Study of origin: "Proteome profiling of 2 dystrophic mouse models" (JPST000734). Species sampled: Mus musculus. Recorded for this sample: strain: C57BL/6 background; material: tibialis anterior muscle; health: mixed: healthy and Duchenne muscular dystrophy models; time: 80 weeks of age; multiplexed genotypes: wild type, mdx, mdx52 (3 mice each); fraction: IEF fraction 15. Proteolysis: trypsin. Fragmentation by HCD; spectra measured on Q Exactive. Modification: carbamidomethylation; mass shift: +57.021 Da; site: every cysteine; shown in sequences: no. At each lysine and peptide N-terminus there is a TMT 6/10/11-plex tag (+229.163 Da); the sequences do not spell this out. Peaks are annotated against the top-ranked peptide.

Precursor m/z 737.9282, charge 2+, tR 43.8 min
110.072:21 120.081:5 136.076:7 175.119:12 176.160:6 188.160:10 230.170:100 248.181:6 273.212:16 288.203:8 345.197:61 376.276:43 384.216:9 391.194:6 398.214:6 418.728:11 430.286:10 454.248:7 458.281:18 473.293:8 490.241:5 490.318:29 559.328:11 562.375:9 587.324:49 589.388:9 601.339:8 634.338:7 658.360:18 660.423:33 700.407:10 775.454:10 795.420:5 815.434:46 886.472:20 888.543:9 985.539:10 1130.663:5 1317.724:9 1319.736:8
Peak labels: 230.17 cleaved tag, 345.20 b1, 376.28 y1, 430.29 a2, 458.28 b2, 473.29 y2-NH3, 490.32 y2, 559.33 a3, 587.32 b3, 589.39 y3, 660.42 y4, 700.41 b4, 775.45 y5, 815.43 b5, 886.47 b6, 888.54 y6, 985.54 b7, 1130.66 y8
Proposed sequence: DLEIDAVNK
Assignment confidence: 0.99
Modified residues: only the fixed ones
Monoisotopic mass: 1473.8445 Da
Precursor mass error: -1.8 ppm
Share of listed intensity explained: 71%
Observed mass: 1473.842 Da